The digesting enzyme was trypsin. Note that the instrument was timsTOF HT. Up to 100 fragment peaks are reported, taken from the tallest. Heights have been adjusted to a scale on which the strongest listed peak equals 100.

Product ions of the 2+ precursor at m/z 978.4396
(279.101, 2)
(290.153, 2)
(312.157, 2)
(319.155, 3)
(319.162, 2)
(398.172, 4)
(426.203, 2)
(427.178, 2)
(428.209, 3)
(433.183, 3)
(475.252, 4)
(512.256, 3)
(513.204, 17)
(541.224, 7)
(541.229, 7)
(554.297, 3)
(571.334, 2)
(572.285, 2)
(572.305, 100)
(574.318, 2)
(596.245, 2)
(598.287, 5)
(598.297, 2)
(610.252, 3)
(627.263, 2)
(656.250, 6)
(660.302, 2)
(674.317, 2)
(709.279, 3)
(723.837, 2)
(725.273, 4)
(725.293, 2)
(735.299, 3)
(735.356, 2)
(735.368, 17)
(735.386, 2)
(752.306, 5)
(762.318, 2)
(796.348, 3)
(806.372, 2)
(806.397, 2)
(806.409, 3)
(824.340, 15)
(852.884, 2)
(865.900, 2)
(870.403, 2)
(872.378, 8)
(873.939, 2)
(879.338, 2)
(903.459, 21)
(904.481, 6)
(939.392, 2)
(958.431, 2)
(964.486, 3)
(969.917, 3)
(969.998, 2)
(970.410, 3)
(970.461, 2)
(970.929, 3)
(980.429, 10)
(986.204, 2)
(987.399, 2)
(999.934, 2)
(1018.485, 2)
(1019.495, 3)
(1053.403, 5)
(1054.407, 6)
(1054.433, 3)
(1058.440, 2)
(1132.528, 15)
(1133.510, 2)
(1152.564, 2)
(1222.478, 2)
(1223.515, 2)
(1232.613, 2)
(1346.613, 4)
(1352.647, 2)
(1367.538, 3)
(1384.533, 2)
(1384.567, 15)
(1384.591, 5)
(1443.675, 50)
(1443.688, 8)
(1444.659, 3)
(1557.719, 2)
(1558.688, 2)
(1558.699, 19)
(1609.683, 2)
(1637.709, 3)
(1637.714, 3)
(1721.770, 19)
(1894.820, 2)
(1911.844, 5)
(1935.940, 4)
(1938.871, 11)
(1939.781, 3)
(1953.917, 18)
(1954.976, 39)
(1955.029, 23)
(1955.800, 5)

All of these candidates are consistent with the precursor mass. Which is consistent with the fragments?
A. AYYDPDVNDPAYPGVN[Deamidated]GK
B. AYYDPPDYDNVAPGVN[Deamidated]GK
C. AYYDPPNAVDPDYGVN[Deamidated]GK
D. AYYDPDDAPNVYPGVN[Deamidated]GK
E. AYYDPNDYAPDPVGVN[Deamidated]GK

Answer: A (AYYDPDVNDPAYPGVN[Deamidated]GK). How many b and y ions does each candidate match? 19 for A, 12 for B, 10 for C, 14 for D and 11 for E.

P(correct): 0.95
Assigned peaks: 572.305 [y6], 1443.675 [y14], 903.459 [y9], 1721.770 [y16], 1558.699 [y15], 513.204 [b4], 735.368 [y7], 1384.567 [b12], 1132.528 [y11], 824.340 [b7], 541.224 [int(PDVND)], 725.273 [b6], 1346.613 [y13], 398.172 [b3], 475.252 [y5], 1367.538 [b12-NH3], 806.409 [y8], 796.348 [a7], 610.252 [b5], 1637.714 [b15], 1019.495 [y10 iso1], 969.917 [precursor-NH3^2], 1018.485 [y10], 312.157 [int(PDV)], 852.884 [y16-NH3^2], 319.162 [y3]